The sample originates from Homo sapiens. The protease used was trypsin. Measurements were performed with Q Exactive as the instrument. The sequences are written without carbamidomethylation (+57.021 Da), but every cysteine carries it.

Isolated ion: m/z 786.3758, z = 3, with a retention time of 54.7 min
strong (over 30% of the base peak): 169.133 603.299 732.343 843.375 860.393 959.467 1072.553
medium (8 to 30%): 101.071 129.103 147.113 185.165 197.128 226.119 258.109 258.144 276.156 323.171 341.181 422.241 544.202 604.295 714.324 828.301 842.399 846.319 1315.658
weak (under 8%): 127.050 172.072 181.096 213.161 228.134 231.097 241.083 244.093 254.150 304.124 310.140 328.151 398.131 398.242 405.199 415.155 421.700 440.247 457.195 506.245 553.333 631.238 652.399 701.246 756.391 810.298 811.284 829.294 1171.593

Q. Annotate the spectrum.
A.
y1 +K: 147.11
y2 +E: 276.16
y3 +E: 405.20
y4 +T: 506.25
y5 +P: 603.30
y6 +E: 732.34
y7 +Q: 860.39
y8 +V: 959.47
y9 +I: 1072.55
y12 +GSV: 1315.66
y14²⁺ +PV: 756.39
b2 +GN: 172.07
b4 +DQ: 415.16
b5 +E: 544.20
b6 +S: 631.24
b8 +SQ: 846.32
y1-H2O: 129.10
y2-H2O: 258.14
y6-H2O: 714.32
y7-H2O: 842.40
y7-NH3: 843.38
y7-H2O²⁺: 421.70
b4-NH3: 398.13
b7-NH3: 701.25
b8-H2O: 828.30
b8-NH3: 829.29
internal PV-CO: 169.13
internal VI-CO: 185.17
internal PV: 197.13
internal VI: 213.16
internal QP: 226.12
internal VQ: 228.13
internal TE: 231.10
internal DQ: 244.09
internal PVG: 254.15
internal QE: 258.11
internal EPT-H2O: 310.14
internal EPT: 328.15
internal PVGS: 341.18
internal EPTE: 457.20
internal PVGSVI: 553.33
Imm-Q: 101.07

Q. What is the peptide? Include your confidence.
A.
* GNDQESSQPVGSVIVQEPTEEK | 99%

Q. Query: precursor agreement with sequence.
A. The calculated m/z comes out at 786.3750, for an error of +1.1 ppm.